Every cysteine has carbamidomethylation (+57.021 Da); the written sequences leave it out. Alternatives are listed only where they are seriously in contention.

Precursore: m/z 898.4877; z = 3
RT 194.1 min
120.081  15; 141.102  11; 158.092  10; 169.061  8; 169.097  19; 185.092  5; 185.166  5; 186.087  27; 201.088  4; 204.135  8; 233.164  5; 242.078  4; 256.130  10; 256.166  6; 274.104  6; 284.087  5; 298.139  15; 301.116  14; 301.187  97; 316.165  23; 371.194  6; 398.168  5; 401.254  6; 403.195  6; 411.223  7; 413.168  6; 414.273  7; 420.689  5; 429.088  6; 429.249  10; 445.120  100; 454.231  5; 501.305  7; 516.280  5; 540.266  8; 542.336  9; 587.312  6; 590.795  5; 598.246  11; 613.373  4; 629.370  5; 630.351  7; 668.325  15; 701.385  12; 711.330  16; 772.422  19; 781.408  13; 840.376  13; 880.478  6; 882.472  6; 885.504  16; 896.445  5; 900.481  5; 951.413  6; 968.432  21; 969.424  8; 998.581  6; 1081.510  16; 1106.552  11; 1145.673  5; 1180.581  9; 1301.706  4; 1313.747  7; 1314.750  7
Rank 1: no confident match
Measured neutral mass: 2692.441 Da

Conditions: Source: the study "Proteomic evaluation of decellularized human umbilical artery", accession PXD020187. Taxon: Homo sapiens. Tissue solubilised in urea/thiourea/CHAPS buffer, filter-aided reduction, alkylation and trypsin digestion; nanoLC C18 (50 cm) 240 min gradient on Orbitrap Elite, positive ESI, top-10 HCD, label-free. Conditions of this sample: material: umbilical artery; treatment: native (not decellularized). The enzyme used for digestion was trypsin. Fragmentation by HCD.